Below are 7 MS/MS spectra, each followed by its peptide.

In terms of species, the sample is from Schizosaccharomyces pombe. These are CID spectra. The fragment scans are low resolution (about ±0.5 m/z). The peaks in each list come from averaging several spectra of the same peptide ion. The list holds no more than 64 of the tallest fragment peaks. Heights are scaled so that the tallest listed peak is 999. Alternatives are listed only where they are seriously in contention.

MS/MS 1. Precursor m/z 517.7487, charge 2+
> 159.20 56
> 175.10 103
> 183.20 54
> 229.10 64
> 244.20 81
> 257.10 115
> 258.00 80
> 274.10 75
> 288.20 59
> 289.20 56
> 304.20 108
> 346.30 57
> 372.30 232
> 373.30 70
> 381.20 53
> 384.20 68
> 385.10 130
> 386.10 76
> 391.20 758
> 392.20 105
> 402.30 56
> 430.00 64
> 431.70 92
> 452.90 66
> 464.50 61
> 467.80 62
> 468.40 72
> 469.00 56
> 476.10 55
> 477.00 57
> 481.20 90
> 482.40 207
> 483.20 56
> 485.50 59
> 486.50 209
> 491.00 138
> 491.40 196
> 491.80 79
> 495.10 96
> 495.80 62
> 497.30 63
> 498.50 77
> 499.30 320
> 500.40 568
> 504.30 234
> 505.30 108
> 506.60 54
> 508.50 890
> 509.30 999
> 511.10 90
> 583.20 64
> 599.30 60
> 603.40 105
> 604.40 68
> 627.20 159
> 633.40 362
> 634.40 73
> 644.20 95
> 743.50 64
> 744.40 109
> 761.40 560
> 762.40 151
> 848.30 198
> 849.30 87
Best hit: WSQEISER, very strong, 99%
Cleavages seen: 7 of 7
Annotation:
> 159.20 56 n/a
> 175.10 103 y1
> 183.20 54 n/a
> 229.10 64 n/a
> 244.20 81 n/a
> 257.10 115 n/a
> 258.00 80 n/a
> 274.10 75 b2
> 288.20 59 n/a
> 289.20 56 n/a
> 304.20 108 y2
> 346.30 57 n/a
> 372.30 232 n/a
> 373.30 70 n/a
> 381.20 53 y6^2
> 384.20 68 b3-H2O
> 385.10 130 b3-NH3
> 386.10 76 n/a
> 391.20 758 y3
> 392.20 105 y3 M+1
> 402.30 56 b3
> 430.00 64 n/a
> 431.70 92 n/a
> 452.90 66 n/a
> 464.50 61 n/a
> 467.80 62 n/a
> 468.40 72 n/a
> 469.00 56 n/a
> 476.10 55 n/a
> 477.00 57 n/a
> 481.20 90 n/a
> 482.40 207 n/a
> 483.20 56 n/a
> 485.50 59 n/a
> 486.50 209 n/a
> 491.00 138 n/a
> 491.40 196 n/a
> 491.80 79 n/a
> 495.10 96 n/a
> 495.80 62 n/a
> 497.30 63 n/a
> 498.50 77 n/a
> 499.30 320 n/a
> 500.40 568 n/a
> 504.30 234 y4
> 505.30 108 y4 M+1
> 506.60 54 n/a
> 508.50 890 p-H2O^2
> 509.30 999 n/a
> 511.10 90 n/a
> 583.20 64 n/a
> 599.30 60 n/a
> 603.40 105 n/a
> 604.40 68 n/a
> 627.20 159 b5-NH3
> 633.40 362 y5
> 634.40 73 y5 M+1
> 644.20 95 b5
> 743.50 64 n/a
> 744.40 109 y6-NH3
> 761.40 560 y6
> 762.40 151 y6 M+1
> 848.30 198 y7
> 849.30 87 y7 M+1

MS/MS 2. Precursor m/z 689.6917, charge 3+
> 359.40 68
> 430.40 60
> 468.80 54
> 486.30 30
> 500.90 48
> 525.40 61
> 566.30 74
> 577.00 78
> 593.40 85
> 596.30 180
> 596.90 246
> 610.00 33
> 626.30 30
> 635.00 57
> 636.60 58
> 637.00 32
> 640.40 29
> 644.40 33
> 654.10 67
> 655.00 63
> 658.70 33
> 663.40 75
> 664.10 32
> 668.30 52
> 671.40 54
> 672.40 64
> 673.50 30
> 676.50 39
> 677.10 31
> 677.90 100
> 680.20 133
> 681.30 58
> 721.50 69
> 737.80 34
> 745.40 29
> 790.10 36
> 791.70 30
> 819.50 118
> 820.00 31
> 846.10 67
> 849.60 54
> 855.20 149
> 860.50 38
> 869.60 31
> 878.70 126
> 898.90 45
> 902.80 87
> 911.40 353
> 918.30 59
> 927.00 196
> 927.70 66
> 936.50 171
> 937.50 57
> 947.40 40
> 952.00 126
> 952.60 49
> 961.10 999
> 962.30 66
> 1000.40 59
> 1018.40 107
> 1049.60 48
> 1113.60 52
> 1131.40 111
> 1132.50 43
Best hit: TLAEASATDSAISQQYALVK, very strong, 99%
Cleavages seen: 15 of 19
Annotation:
> 359.40 68 y3
> 430.40 60 y4
> 468.80 54 n/a
> 486.30 30 b5
> 500.90 48 n/a
> 525.40 61 n/a
> 566.30 74 n/a
> 577.00 78 n/a
> 593.40 85 y5
> 596.30 180 n/a
> 596.90 246 n/a
> 610.00 33 n/a
> 626.30 30 b7-H2O
> 635.00 57 n/a
> 636.60 58 n/a
> 637.00 32 n/a
> 640.40 29 n/a
> 644.40 33 b7
> 654.10 67 n/a
> 655.00 63 n/a
> 658.70 33 n/a
> 663.40 75 n/a
> 664.10 32 n/a
> 668.30 52 n/a
> 671.40 54 n/a
> 672.40 64 n/a
> 673.50 30 n/a
> 676.50 39 n/a
> 677.10 31 n/a
> 677.90 100 n/a
> 680.20 133 n/a
> 681.30 58 n/a
> 721.50 69 y6
> 737.80 34 n/a
> 745.40 29 b8
> 790.10 36 n/a
> 791.70 30 n/a
> 819.50 118 b16^2
> 820.00 31 n/a
> 846.10 67 n/a
> 849.60 54 y7
> 855.20 149 b17^2
> 860.50 38 b9
> 869.60 31 n/a
> 878.70 126 n/a
> 898.90 45 n/a
> 902.80 87 n/a
> 911.40 353 b18^2
> 918.30 59 n/a
> 927.00 196 y18^2
> 927.70 66 n/a
> 936.50 171 y8
> 937.50 57 y8 M+1
> 947.40 40 b10
> 952.00 126 b19-H2O^2
> 952.60 49 n/a
> 961.10 999 b19^2
> 962.30 66 n/a
> 1000.40 59 n/a
> 1018.40 107 b11
> 1049.60 48 y9
> 1113.60 52 n/a
> 1131.40 111 b12
> 1132.50 43 b12 M+1

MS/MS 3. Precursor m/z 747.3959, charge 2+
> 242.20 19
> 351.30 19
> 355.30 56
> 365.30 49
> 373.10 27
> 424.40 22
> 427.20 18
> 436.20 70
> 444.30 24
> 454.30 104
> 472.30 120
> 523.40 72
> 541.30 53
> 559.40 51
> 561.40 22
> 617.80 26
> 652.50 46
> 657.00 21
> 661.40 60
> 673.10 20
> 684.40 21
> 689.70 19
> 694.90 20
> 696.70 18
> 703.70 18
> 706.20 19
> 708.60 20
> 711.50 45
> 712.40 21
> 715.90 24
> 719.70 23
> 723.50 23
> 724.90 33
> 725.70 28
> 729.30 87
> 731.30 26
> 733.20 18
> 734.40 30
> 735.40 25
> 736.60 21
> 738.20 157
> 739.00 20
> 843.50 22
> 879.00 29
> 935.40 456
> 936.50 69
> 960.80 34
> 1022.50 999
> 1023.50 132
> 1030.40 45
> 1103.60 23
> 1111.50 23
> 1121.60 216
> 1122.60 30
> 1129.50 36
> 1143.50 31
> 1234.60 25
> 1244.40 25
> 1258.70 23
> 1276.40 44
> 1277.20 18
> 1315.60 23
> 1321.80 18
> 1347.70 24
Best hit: TASLVSPDSSALFAK, very strong, 99%
Cleavages seen: 8 of 14
Annotation:
> 242.20 19 b3-H2O
> 351.30 19 n/a
> 355.30 56 b4-H2O
> 365.30 49 y3
> 373.10 27 b4
> 424.40 22 n/a
> 427.20 18 n/a
> 436.20 70 n/a
> 444.30 24 a5
> 454.30 104 b5-H2O
> 472.30 120 b5
> 523.40 72 n/a
> 541.30 53 b6-H2O
> 559.40 51 b6
> 561.40 22 y11^2
> 617.80 26 y12^2
> 652.50 46 n/a
> 657.00 21 n/a
> 661.40 60 y13^2
> 673.10 20 n/a
> 684.40 21 n/a
> 689.70 19 n/a
> 694.90 20 n/a
> 696.70 18 n/a
> 703.70 18 n/a
> 706.20 19 n/a
> 708.60 20 n/a
> 711.50 45 n/a
> 712.40 21 n/a
> 715.90 24 n/a
> 719.70 23 n/a
> 723.50 23 y7
> 724.90 33 n/a
> 725.70 28 n/a
> 729.30 87 n/a
> 731.30 26 n/a
> 733.20 18 n/a
> 734.40 30 n/a
> 735.40 25 n/a
> 736.60 21 n/a
> 738.20 157 p-H2O^2
> 739.00 20 n/a
> 843.50 22 n/a
> 879.00 29 n/a
> 935.40 456 y9
> 936.50 69 y9 M+1
> 960.80 34 n/a
> 1022.50 999 y10
> 1023.50 132 y10 M+1
> 1030.40 45 n/a
> 1103.60 23 y11-H2O
> 1111.50 23 b12-H2O
> 1121.60 216 y11
> 1122.60 30 y11 M+1
> 1129.50 36 b12
> 1143.50 31 n/a
> 1234.60 25 y12
> 1244.40 25 n/a
> 1258.70 23 b13-H2O
> 1276.40 44 n/a
> 1277.20 18 n/a
> 1315.60 23 n/a
> 1321.80 18 n/a
> 1347.70 24 b14

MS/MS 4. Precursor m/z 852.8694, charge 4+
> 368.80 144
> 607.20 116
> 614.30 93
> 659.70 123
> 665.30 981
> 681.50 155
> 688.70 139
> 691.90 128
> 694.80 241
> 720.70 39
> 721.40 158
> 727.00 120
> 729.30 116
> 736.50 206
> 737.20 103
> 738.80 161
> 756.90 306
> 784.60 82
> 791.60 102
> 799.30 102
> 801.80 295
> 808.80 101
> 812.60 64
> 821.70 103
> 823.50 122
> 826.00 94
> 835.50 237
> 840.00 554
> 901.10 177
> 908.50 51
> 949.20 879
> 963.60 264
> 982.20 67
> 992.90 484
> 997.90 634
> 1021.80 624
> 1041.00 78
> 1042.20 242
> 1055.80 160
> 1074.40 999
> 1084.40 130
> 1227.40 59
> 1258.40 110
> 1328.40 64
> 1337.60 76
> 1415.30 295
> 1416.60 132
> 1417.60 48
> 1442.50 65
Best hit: STGTSSSM[+15.9949]AHSYDSPPSPSSPSDAYGDPNQHLK, strong, 90%
Cleavages seen: 11 of 32
Annotation:
> 368.80 144 y6^2
> 607.20 116 b12^2
> 614.30 93 n/a
> 659.70 123 n/a
> 665.30 981 n/a
> 681.50 155 n/a
> 688.70 139 n/a
> 691.90 128 n/a
> 694.80 241 n/a
> 720.70 39 n/a
> 721.40 158 y13^2
> 727.00 120 n/a
> 729.30 116 n/a
> 736.50 206 y6
> 737.20 103 b8-H2O
> 738.80 161 n/a
> 756.90 306 b15^2
> 784.60 82 n/a
> 791.60 102 n/a
> 799.30 102 n/a
> 801.80 295 n/a
> 808.80 101 n/a
> 812.60 64 n/a
> 821.70 103 n/a
> 823.50 122 n/a
> 826.00 94 n/a
> 835.50 237 n/a
> 840.00 554 b17-H2O^2
> 901.10 177 n/a
> 908.50 51 y8
> 949.20 879 y18^2
> 963.60 264 b10 or y27^3
> 982.20 67 n/a
> 992.90 484 y28^3
> 997.90 634 y19^2
> 1021.80 624 y29^3
> 1041.00 78 y20^2
> 1042.20 242 n/a
> 1055.80 160 n/a
> 1074.40 999 y31^3
> 1084.40 130 n/a
> 1227.40 59 n/a
> 1258.40 110 n/a
> 1328.40 64 n/a
> 1337.60 76 n/a
> 1415.30 295 n/a
> 1416.60 132 n/a
> 1417.60 48 n/a
> 1442.50 65 b29^2

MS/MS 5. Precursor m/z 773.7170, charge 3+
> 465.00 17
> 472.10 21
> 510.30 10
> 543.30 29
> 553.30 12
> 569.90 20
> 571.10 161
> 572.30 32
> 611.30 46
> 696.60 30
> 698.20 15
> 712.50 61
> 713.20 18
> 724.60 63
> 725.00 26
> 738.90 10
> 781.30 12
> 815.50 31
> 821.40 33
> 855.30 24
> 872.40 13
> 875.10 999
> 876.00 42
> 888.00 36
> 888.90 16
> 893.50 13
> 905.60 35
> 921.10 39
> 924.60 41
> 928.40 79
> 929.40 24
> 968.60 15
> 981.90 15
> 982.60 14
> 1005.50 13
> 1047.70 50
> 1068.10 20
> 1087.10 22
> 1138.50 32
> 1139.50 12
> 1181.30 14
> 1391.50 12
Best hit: VWADVPM[+15.9949]GPPDPIFGITEAYK, very strong, 99%
Cleavages seen: 8 of 20
Annotation:
> 465.00 17 n/a
> 472.10 21 b4
> 510.30 10 n/a
> 543.30 29 a5
> 553.30 12 n/a
> 569.90 20 n/a
> 571.10 161 b5
> 572.30 32 n/a
> 611.30 46 y5
> 696.60 30 b13^2
> 698.20 15 n/a
> 712.50 61 n/a
> 713.20 18 n/a
> 724.60 63 n/a
> 725.00 26 n/a
> 738.90 10 n/a
> 781.30 12 n/a
> 815.50 31 b7
> 821.40 33 n/a
> 855.30 24 n/a
> 872.40 13 n/a
> 875.10 999 y16^2
> 876.00 42 n/a
> 888.00 36 n/a
> 888.90 16 n/a
> 893.50 13 n/a
> 905.60 35 b17^2
> 921.10 39 n/a
> 924.60 41 y17^2
> 928.40 79 y8
> 929.40 24 y8 M+1
> 968.60 15 n/a
> 981.90 15 n/a
> 982.60 14 n/a
> 1005.50 13 n/a
> 1047.70 50 n/a
> 1068.10 20 n/a
> 1087.10 22 b20^2
> 1138.50 32 y10
> 1139.50 12 y10 M+1
> 1181.30 14 n/a
> 1391.50 12 n/a

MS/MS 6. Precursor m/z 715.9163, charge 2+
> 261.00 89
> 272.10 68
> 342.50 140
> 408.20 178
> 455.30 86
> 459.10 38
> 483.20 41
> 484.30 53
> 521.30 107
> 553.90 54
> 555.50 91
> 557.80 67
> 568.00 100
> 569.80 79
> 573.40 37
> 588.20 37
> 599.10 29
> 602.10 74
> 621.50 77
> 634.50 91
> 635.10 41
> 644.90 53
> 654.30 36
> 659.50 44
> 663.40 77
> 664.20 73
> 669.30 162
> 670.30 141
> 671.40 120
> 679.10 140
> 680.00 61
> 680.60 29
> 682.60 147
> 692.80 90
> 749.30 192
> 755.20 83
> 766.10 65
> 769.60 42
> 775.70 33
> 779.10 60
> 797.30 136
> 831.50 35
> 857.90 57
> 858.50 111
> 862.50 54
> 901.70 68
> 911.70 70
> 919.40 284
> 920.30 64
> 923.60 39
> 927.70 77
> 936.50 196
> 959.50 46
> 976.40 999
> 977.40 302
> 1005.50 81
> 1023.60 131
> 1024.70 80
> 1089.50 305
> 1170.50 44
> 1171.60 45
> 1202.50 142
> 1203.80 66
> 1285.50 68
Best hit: VELLGGLDLLFNK, very strong, 99%
Cleavages seen: 10 of 12
Annotation:
> 261.00 89 y2
> 272.10 68 n/a
> 342.50 140 n/a
> 408.20 178 y3
> 455.30 86 b4
> 459.10 38 n/a
> 483.20 41 n/a
> 484.30 53 a5
> 521.30 107 y4
> 553.90 54 n/a
> 555.50 91 n/a
> 557.80 67 n/a
> 568.00 100 n/a
> 569.80 79 n/a
> 573.40 37 n/a
> 588.20 37 n/a
> 599.10 29 n/a
> 602.10 74 n/a
> 621.50 77 n/a
> 634.50 91 y5
> 635.10 41 n/a
> 644.90 53 n/a
> 654.30 36 n/a
> 659.50 44 n/a
> 663.40 77 n/a
> 664.20 73 n/a
> 669.30 162 n/a
> 670.30 141 n/a
> 671.40 120 n/a
> 679.10 140 n/a
> 680.00 61 n/a
> 680.60 29 n/a
> 682.60 147 n/a
> 692.80 90 n/a
> 749.30 192 y6
> 755.20 83 n/a
> 766.10 65 n/a
> 769.60 42 n/a
> 775.70 33 n/a
> 779.10 60 n/a
> 797.30 136 b8
> 831.50 35 n/a
> 857.90 57 n/a
> 858.50 111 n/a
> 862.50 54 y7
> 901.70 68 n/a
> 911.70 70 n/a
> 919.40 284 y8
> 920.30 64 y8 M+1
> 923.60 39 n/a
> 927.70 77 n/a
> 936.50 196 n/a
> 959.50 46 y9-NH3
> 976.40 999 y9
> 977.40 302 y9 M+1
> 1005.50 81 b10-H2O
> 1023.60 131 b10
> 1024.70 80 b10 M+1
> 1089.50 305 y10
> 1170.50 44 b11
> 1171.60 45 n/a
> 1202.50 142 y11
> 1203.80 66 n/a
> 1285.50 68 n/a

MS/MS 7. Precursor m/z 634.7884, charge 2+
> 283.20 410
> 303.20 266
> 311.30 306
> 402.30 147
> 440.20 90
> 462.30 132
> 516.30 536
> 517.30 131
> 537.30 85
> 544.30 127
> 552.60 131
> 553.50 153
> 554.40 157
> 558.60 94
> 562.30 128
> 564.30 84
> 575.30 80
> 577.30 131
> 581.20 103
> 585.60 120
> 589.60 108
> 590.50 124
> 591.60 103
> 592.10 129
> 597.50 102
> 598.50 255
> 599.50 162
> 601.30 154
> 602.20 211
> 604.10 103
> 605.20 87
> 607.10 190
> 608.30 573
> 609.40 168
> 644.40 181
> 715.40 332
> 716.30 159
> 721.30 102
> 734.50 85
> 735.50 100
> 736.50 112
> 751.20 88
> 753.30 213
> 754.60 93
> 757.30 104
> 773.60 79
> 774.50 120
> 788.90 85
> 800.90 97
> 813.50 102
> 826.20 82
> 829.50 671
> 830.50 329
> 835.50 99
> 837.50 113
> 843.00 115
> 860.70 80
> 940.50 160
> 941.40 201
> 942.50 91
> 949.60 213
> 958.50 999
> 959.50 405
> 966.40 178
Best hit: YFENAQNVHF, very strong, 99%
Cleavages seen: 8 of 9
Annotation:
> 283.20 410 a2
> 303.20 266 y2
> 311.30 306 b2
> 402.30 147 y3
> 440.20 90 b3
> 462.30 132 n/a
> 516.30 536 y4
> 517.30 131 y4 M+1
> 537.30 85 b4-NH3
> 544.30 127 n/a
> 552.60 131 n/a
> 553.50 153 y9^2
> 554.40 157 b4
> 558.60 94 n/a
> 562.30 128 n/a
> 564.30 84 n/a
> 575.30 80 n/a
> 577.30 131 n/a
> 581.20 103 n/a
> 585.60 120 n/a
> 589.60 108 n/a
> 590.50 124 n/a
> 591.60 103 n/a
> 592.10 129 n/a
> 597.50 102 n/a
> 598.50 255 n/a
> 599.50 162 n/a
> 601.30 154 n/a
> 602.20 211 n/a
> 604.10 103 n/a
> 605.20 87 n/a
> 607.10 190 n/a
> 608.30 573 b5-NH3
> 609.40 168 b5-NH3 M+1
> 644.40 181 y5
> 715.40 332 y6
> 716.30 159 y6 M+1
> 721.30 102 n/a
> 734.50 85 n/a
> 735.50 100 n/a
> 736.50 112 n/a
> 751.20 88 n/a
> 753.30 213 b6
> 754.60 93 n/a
> 757.30 104 n/a
> 773.60 79 n/a
> 774.50 120 n/a
> 788.90 85 n/a
> 800.90 97 n/a
> 813.50 102 n/a
> 826.20 82 n/a
> 829.50 671 y7
> 830.50 329 y7 M+1
> 835.50 99 n/a
> 837.50 113 n/a
> 843.00 115 n/a
> 860.70 80 n/a
> 940.50 160 y8-H2O
> 941.40 201 n/a
> 942.50 91 n/a
> 949.60 213 n/a
> 958.50 999 y8
> 959.50 405 y8 M+1
> 966.40 178 b8